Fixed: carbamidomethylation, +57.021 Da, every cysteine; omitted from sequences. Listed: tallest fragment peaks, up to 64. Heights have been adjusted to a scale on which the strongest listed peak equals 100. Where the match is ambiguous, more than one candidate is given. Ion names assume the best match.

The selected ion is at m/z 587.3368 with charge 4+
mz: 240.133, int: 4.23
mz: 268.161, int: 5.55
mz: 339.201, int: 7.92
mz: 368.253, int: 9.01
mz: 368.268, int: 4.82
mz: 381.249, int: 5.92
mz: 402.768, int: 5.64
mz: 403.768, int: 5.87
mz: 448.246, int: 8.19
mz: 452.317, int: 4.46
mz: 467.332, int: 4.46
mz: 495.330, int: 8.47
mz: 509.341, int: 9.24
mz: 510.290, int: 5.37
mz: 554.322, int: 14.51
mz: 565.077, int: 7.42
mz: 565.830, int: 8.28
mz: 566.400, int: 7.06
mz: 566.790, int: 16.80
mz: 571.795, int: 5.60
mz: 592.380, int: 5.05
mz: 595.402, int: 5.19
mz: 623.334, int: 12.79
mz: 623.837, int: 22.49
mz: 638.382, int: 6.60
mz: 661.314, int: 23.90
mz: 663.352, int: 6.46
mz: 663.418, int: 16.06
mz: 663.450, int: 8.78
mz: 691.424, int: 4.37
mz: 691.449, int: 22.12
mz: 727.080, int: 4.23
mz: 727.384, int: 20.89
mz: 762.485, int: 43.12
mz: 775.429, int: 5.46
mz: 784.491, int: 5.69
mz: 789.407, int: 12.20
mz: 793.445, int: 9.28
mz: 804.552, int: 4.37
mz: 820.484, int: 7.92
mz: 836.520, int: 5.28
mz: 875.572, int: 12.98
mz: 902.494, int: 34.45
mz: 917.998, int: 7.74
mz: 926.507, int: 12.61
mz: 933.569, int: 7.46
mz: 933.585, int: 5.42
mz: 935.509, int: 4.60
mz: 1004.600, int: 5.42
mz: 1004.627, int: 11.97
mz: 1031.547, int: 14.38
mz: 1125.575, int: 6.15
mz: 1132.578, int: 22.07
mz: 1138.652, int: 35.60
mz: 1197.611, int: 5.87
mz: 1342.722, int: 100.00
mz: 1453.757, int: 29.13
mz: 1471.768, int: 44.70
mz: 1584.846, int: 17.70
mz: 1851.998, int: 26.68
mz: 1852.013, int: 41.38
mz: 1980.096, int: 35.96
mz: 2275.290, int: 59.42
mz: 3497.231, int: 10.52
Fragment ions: 661.314 -> y6, 789.407 -> y7 +K, 902.494 -> y8 +I, 1031.547 -> y9 +E, 1132.578 -> y10 +T, 566.790 -> y10 2+, 623.334 -> y11 2+ +I, 1342.722 -> y12 +P, 448.246 -> y12 3+, 1471.768 -> y13 +E, 1584.846 -> y14 +I, 1852.013 -> y17 +PAV, 926.507 -> y17 2+, 1980.096 -> y18 +K, 2275.290 -> y21 +PVV, 268.161 -> b3 +APV, 495.330 -> b5 +VK, 592.380 -> b6 +P, 663.418 -> b7 +A, 762.485 -> b8 +V, 875.572 -> b9 +I, 1004.627 -> b10 +E, 663.352 -> y12-NH3 2+, 1453.757 -> y13-H2O, 727.384 -> y13-H2O 2+, 917.998 -> y17-NH3 2+, 467.332 -> a5, 381.249 -> int PAVI, 510.290 -> int PAVIE, 554.322 -> int PITEI
Rank 1: APVVKPAVIEPITEIKEENAAK [99%]
Modifications: none
Mass error: -1.1 ppm
Matched intensity: 69%
Bonds covered: 15 of 21
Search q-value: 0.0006
Source protein: Uncharacterized protein (SAMN05444388_102164, A0A1M5ILU5)
Residues: 93-114
Species: Flavobacterium johnsoniae
Neutral mass: 2345.318 Da
Cleavage: one end was not made by the enzyme
Stretches of unproven order: P2-V3, E17-K22

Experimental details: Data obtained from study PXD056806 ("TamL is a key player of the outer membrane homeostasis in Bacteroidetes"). This sample is of Flavobacterium johnsoniae origin. Sample details: medium: CYE medium. The digest was prepared with trypsin. What were the spectra measured on? timsTOF Pro.